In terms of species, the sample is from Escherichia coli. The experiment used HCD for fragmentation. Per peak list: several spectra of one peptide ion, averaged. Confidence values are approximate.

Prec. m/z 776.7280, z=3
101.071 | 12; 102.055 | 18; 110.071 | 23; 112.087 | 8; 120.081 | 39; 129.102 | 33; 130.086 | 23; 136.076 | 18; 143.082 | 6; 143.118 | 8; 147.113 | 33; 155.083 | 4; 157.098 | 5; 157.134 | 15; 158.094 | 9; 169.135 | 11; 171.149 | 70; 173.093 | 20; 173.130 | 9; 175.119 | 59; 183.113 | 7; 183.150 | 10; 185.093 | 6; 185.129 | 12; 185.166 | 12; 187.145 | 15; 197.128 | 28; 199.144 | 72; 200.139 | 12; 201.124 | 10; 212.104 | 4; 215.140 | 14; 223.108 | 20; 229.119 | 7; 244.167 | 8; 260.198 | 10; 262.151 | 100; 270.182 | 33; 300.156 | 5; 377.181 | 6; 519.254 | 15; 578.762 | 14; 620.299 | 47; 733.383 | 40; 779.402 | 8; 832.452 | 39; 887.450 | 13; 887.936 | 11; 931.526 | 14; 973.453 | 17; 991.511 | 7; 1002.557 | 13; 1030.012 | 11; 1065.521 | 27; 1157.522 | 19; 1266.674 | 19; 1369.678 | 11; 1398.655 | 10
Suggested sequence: VVALGDTDFTDVAAVVITAADSR plus a sodium ion in place of a proton (+21.982 Da), site not determined (firm)
Source protein: Constitutive ornithine decarboxylase (speC, P21169); Protein positions: 22-44; Organism: Escherichia coli
Explained peaks: 112.087 [immonium R-NH3], 120.081 [immonium F], 143.082 [AA internal], 155.083 [TA-H2O internal], 157.134 [AL-CO internal], 158.094 [y1-NH3], 171.149 [a2], 173.093 [TA internal], 175.119 [y1], 185.129 [AL internal], 187.145 [IT-CO internal], 197.128 [IT-H2O internal], 199.144 [b2], 215.140 [IT internal], 262.151 [y2], 270.182 [b3], 377.181 [y3], 519.254 [y5], 620.299 [y6], 733.383 [y7], 779.402 [y15++], 832.452 [y8], 931.526 [y9], 973.453 [y19++], 1002.557 [y10], 1030.012 [y20++], 1065.521 [y21++]